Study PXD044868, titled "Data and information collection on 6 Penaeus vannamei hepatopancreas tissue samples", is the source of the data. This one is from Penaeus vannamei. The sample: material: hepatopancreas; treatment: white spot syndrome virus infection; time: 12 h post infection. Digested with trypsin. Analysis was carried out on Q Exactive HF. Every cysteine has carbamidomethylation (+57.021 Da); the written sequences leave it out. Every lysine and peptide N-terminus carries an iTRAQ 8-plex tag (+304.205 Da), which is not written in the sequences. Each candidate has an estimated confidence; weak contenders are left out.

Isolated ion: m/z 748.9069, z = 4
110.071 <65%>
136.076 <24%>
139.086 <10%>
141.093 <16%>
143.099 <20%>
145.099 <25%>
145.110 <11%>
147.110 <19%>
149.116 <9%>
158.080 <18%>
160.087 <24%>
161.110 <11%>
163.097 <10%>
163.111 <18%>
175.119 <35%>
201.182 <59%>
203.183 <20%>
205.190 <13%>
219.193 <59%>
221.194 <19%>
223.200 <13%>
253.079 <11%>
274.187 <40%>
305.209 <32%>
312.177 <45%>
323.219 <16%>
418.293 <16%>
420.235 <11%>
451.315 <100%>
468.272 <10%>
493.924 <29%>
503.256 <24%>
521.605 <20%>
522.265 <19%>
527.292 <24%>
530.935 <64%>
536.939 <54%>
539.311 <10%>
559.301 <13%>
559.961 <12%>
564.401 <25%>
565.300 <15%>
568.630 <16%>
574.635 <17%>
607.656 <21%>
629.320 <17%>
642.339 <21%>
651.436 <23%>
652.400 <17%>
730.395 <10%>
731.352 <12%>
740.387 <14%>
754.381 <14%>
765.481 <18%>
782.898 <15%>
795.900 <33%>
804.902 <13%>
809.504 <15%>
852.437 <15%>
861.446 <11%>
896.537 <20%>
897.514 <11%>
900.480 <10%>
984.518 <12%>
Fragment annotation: 451.315 [y1+], 564.401 [y2+], 651.436 [y3+], 809.504 [y5+], 896.537 [y6+], 468.272 [b1+], 539.311 [b2+], 652.400 [b3+], 765.481 [b4+], 642.339 [b8++], 754.381 [b10++], 503.256 [b10+++], 804.902 [b11++], 536.939 [b11+++], 861.446 [b12++], 574.635 [b12+++], 607.656 [b13+++], 984.518 [b14++], 274.187 [y2-NH3++], 795.900 [b11-H2O++], 852.437 [b12-H2O++], 110.071 [immonium H], 136.076 [immonium Y]
Putative peptide: YAILHHEDSHTIVFESGTSIK (99%)
PTMs: only the fixed ones
Monoisotopic mass: 2991.5915 Da
Error: +2.3 ppm
Matched intensity: 42%
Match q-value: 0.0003
Observed mass: 2991.598 Da